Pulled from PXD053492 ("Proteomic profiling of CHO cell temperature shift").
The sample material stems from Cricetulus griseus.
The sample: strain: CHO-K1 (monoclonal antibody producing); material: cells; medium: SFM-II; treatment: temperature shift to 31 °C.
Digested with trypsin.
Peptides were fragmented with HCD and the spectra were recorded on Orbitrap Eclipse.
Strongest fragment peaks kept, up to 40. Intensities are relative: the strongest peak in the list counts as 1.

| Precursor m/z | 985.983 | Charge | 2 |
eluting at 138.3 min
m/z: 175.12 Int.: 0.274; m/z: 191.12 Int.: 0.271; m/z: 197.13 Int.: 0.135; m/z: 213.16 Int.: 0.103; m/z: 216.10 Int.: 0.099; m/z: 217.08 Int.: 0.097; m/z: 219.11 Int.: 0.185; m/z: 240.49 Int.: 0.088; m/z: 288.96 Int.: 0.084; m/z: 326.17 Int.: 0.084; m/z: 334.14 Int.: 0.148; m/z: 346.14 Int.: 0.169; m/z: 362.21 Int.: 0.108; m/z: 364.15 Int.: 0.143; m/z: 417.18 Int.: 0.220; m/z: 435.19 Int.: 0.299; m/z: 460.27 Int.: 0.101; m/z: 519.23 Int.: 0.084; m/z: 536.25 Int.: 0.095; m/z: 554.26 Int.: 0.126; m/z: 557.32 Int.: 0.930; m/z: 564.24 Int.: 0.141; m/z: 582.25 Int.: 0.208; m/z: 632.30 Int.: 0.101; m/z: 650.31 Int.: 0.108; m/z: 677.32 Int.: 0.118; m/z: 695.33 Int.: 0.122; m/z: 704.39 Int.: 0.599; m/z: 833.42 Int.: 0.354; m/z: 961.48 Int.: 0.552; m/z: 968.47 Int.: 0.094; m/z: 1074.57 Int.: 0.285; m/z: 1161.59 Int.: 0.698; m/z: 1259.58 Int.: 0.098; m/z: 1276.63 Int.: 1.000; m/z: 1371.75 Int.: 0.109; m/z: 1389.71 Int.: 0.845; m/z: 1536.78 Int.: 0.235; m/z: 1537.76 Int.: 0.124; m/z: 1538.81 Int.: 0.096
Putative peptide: AFDTFLDSLQEFPWVR, probability 99%
Theoretical neutral mass: 1969.9574 Da
Share of listed intensity explained: 86%
Cleavages seen: 13 of 15
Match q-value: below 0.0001
Residues the ladder does not order: A1-F2, W14-V15
Fragment matches: {"175.12": "y1", "191.12": "a2", "217.08": "internal DT", "219.11": "b2", "334.14": "b3", "346.14": "internal FDT-H2O", "362.21": "internal TFL", "364.15": "internal FDT", "417.18": "b4-H2O", "435.19": "b4", "460.27": "y3", "554.26": "a5", "557.32": "y4", "564.24": "b5-H2O", "582.25": "b5", "677.32": "b6-H2O", "695.33": "b6", "704.39": "y5", "833.42": "y6", "961.48": "y7", "1074.57": "y8", "1161.59": "y9", "1259.58": "y10-NH3", "1276.63": "y10", "1389.71": "y11", "1536.78": "y12"}